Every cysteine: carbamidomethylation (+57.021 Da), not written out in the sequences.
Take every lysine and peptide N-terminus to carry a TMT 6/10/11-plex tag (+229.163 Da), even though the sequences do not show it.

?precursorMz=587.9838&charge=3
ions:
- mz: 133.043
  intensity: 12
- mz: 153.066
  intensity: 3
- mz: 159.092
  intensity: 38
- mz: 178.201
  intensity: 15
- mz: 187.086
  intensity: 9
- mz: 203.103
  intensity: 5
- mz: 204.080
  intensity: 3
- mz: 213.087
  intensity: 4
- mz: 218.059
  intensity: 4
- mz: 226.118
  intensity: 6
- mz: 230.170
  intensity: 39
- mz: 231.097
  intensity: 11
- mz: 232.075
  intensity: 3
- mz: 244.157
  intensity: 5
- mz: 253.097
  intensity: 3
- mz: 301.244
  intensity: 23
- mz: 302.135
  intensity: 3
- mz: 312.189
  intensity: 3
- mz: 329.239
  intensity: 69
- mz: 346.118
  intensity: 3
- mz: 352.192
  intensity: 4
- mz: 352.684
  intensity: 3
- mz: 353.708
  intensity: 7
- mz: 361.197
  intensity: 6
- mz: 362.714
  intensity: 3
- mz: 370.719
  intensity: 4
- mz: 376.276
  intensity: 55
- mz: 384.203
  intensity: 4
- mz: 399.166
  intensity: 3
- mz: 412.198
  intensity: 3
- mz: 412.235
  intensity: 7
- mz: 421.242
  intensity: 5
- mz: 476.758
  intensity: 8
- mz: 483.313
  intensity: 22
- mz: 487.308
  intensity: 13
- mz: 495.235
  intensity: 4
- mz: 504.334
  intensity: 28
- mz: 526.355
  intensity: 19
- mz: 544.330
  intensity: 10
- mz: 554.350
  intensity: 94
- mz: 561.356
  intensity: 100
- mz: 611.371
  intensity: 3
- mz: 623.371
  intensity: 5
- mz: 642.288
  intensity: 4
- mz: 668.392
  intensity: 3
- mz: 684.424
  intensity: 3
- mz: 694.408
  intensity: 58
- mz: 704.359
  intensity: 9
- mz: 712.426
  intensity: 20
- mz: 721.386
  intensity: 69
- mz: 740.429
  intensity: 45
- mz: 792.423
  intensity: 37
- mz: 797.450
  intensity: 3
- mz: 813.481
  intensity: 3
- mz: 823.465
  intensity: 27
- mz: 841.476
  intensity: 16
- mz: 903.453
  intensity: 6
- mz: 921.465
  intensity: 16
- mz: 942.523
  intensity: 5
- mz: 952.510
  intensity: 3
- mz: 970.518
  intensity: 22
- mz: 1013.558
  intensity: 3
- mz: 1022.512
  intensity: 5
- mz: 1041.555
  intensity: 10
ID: VPGAWTEACGQK, probability 99%
Modified residues: only the fixed ones
Backbone bonds with an ion: 10 of 11
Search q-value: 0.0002
Neutral mass: 1760.930 Da
Order taken from the database: P2-G3
Fragment matches: 376.28 y1, 504.33 y2, 561.36 y3, 721.39 y4, 361.20 y4²⁺, 792.42 y5, 921.47 y6, 1022.51 y7, 329.24 b1, 483.31 b3, 554.35 b4, 740.43 b5, 841.48 b6, 970.52 b7, 1041.56 b8, 487.31 y2-NH3, 244.16 y2-NH3²⁺, 544.33 y3-NH3, 704.36 y4-NH3, 352.68 y4-NH3²⁺, 903.45 y6-H2O, 823.47 b6-H2O, 952.51 b7-H2O, 301.24 a1, 526.36 a4, 813.48 a6, 942.52 a7, 1013.56 a8, 203.10 int(TE-CO), 204.08 int(AC-CO), 213.09 int(TE-H2O), 218.06 int(CG), 226.12 int(PGA), 231.10 int(TE), 232.08 int(AC), 302.14 int(TEA), 346.12 int(CGQ), 412.20 int(PGAW), 642.29 int(PGAWTE), 133.04 imm. C(cam), 159.09 imm. W, 230.17 cleaved tag

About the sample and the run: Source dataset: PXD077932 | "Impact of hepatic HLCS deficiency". Organism(s): Mus musculus. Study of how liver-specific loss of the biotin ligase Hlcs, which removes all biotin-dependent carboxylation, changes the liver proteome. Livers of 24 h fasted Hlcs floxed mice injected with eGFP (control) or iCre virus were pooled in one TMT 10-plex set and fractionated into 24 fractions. Experimental condition: run type: fraction series; material: liver; genotype: Hlcs floxed; time: 24 h fasted; tmt mix: eGFP-injected control and iCre-injected Hlcs liver knockout; fraction: 7. The digesting enzyme was trypsin. Recorded with HCD fragmentation (instrument: Orbitrap Fusion Lumos).